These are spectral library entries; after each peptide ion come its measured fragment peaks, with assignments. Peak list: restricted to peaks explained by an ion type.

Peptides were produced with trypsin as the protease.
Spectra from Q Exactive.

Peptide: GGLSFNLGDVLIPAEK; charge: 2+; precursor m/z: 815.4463
120.081	12	imm(F)
129.102	4	y1-18
147.113	4	y1
169.098	5	int PA
200.140	3	a3
201.124	6	int LS
207.113	4	int SF-28
213.161	3	int VL
228.134	8	b3
235.109	3	int SF
258.145	7	y2-18
262.119	3	int FN
272.125	5	int GDV
276.156	8	y2
297.156	6	b4-18
298.139	10	int PAE
315.168	5	b4
331.141	4	int SFN-18
347.194	6	y3
349.154	4	int SFN
385.209	7	int LGDV
426.236	3	y4-18
444.246	100	y4
462.236	4	b5
557.330	8	y5
559.251	4	b6-17
670.411	4	y6
672.334	4	b7-17
689.360	4	b7
769.482	4	y7
941.531	15	y9
1054.611	5	y10
1168.661	4	y11
1315.727	3	y12
Probability correct: 0.99